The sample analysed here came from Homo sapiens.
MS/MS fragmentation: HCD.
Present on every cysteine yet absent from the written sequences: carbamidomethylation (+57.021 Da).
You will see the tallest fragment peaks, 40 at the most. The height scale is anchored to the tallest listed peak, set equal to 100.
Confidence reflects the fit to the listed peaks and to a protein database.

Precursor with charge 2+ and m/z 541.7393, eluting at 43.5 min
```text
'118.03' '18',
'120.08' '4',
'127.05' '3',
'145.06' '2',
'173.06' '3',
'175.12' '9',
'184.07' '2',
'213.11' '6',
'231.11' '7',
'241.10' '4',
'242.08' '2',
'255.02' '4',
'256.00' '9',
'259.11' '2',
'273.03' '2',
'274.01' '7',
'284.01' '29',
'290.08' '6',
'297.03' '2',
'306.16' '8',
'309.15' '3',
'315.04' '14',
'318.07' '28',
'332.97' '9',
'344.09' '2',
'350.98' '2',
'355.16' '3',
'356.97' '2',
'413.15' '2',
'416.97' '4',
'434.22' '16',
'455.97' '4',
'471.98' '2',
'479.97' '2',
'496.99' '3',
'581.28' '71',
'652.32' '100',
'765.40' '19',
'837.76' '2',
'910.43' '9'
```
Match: [Acetyl]-DCLAFQMR 99%
Formula: C45H71N13O14S2
Theoretical neutral mass: 1081.4685 Da
Mass error: -4.1 ppm
Bond coverage: 6 of 7
Protein: ADP-ribosylation factor-like protein 6-interacting protein 4 (ARL6IP4, Q66PJ3)
Residues: 225-232
Organism: Homo sapiens
Measured neutral mass: 1081.464 Da
Ions assigned:
- 175.12: y1 +R
- 306.16: y2 +M
- 434.22: y3 +Q
- 581.28: y4 +F
- 652.32: y5 +A
- 765.40: y6 +L
- 318.07: b2 +[Acetyl]-DC
- 290.08: a2
- 120.08: imm. F